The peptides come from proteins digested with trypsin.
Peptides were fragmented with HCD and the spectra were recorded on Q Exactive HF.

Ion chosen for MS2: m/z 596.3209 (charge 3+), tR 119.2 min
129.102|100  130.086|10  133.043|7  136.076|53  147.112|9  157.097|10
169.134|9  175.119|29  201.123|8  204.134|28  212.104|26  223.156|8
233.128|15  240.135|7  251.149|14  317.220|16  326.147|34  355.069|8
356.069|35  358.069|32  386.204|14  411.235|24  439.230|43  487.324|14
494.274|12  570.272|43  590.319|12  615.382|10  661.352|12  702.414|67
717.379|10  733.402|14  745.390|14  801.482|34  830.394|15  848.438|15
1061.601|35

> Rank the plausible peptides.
{"GVPNNLMPYVSQVAIGK": 0.99}

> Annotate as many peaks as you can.
129.10: a2+; 130.09: y1-NH3+; 136.08: immonium Y; 147.11: y1+; 157.10: b2+; 204.13: y2+; 212.10: int PN; 317.22: y3+; 326.15: int PNN; 386.20: int SQVA; 439.23: int PNNL; 487.32: y5+; 570.27: int PNNLM; 590.32: prec-H2O+++; 615.38: y6+; 702.41: y7+; 801.48: y8+; 1061.60: y10+

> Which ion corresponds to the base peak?
The peak at m/z 129.102 is a2+: the first 2 residues (GV), charge 1+, minus CO.

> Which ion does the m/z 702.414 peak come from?
m/z 702.414 is due to y7+, that is, the last 7 residues (SQVAIGK), charge 1+.

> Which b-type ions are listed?
b2.

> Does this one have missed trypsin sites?
Missed sites: 0.